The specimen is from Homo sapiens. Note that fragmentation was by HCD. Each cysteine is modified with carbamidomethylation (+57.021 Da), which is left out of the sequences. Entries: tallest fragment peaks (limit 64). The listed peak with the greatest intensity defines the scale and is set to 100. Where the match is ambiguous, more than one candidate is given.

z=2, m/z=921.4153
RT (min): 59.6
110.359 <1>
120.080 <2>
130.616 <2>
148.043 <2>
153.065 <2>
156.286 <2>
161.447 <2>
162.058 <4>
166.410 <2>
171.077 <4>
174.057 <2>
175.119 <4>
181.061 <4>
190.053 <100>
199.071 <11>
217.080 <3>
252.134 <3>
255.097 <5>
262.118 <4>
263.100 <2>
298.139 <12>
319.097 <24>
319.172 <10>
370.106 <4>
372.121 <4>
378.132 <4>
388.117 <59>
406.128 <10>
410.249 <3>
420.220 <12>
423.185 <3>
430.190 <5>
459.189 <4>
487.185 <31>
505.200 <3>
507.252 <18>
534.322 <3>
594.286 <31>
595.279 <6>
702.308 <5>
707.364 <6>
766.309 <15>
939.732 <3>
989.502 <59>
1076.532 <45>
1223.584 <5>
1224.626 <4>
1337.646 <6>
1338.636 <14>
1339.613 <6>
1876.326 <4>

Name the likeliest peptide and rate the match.
1. (ac)-M(ox)ESVNFSPANLSSTGSR, 0.99

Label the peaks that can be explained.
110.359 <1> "none"
120.080 <2> "Imm-F"
130.616 <2> "none"
148.043 <2> "none"
153.065 <2> "none"
156.286 <2> "none"
161.447 <2> "none"
162.058 <4> "a1"
166.410 <2> "none"
171.077 <4> "none"
174.057 <2> "none"
175.119 <4> "y1"
181.061 <4> "none"
190.053 <100> "b1"
199.071 <11> "none"
217.080 <3> "none"
252.134 <3> "none"
255.097 <5> "b2-CH4SO"
262.118 <4> "int NF"
263.100 <2> "none"
298.139 <12> "none"
319.097 <24> "b2"
319.172 <10> "y3"
370.106 <4> "none"
372.121 <4> "none"
378.132 <4> "a3"
388.117 <59> "b3-H2O"
406.128 <10> "b3"
410.249 <3> "none"
420.220 <12> "y4"
423.185 <3> "none"
430.190 <5> "int ESVN"
459.189 <4> "none"
487.185 <31> "b4-H2O"
505.200 <3> "b4"
507.252 <18> "y5"
534.322 <3> "none"
594.286 <31> "y6"
595.279 <6> "none"
702.308 <5> "b6-CH4SO"
707.364 <6> "y7"
766.309 <15> "b6"
939.732 <3> "none"
989.502 <59> "y10"
1076.532 <45> "y11"
1223.584 <5> "none"
1224.626 <4> "none"
1337.646 <6> "y13"
1338.636 <14> "none"
1339.613 <6> "none"
1876.326 <4> "none"

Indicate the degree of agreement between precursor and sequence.
theoretical_mz=921.4203; error=-5.5 ppm.

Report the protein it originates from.
HAUS augmin-like complex subunit 1 (HAUS1, Q96CS2), residues 77 to 93.

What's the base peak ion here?
m/z 190.053 = b1; the first residue (M), charge 1+.

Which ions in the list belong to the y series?
y1, y3, y4, y5, y6, y7, y10, y11 and y13.